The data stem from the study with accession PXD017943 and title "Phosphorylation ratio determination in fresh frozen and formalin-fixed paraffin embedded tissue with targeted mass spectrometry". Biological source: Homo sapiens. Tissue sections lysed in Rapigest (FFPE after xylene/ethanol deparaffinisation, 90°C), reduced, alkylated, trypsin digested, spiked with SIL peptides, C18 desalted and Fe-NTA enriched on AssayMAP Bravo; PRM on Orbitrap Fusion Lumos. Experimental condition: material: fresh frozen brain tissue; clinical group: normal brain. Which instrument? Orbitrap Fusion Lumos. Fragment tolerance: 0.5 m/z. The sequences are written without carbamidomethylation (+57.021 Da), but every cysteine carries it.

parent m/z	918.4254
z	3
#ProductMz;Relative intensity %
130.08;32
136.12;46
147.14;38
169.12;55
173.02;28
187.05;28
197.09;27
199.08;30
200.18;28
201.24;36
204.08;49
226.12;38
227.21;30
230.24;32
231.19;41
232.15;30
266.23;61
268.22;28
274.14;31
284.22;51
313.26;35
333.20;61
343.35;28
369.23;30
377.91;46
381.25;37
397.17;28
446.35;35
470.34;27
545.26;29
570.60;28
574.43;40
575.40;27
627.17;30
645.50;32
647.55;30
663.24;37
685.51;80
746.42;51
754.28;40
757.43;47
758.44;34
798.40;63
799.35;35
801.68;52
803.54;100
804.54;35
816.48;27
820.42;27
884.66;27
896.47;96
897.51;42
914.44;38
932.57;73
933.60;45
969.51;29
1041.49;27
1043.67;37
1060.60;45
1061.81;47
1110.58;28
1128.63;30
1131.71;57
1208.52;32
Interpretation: S[+79.9663]PSGPFCTPQSPVSLAQEGTAQIWK
Probability: 0.65
Other possibilities: SPSGPFCTPQS[+79.9663]PVSLAQEGTAQIWK - 0.10; SPSGPFCT[+79.9663]PQSPVSLAQEGTAQIWK - 0.10; SPSGPFCTPQSPVS[+79.9663]LAQEGTAQIWK - 0.10
Fragment assignments, taking the likeliest candidate: y7 = 803.54, y8 = 932.57, y2 = 333.20, y10 = 1131.71, y6 = 746.42, y9 = 1060.60, y8 13C = 933.60, y4 = 574.43, b8 = 914.44, y1 = 147.14, y7 13C = 804.54, y3 = 446.35, y5 = 645.50, b11-H2O = 1208.52, b10-H3PO4 or b21-H3PO4++ = 1041.49, b8-H3PO4 = 816.48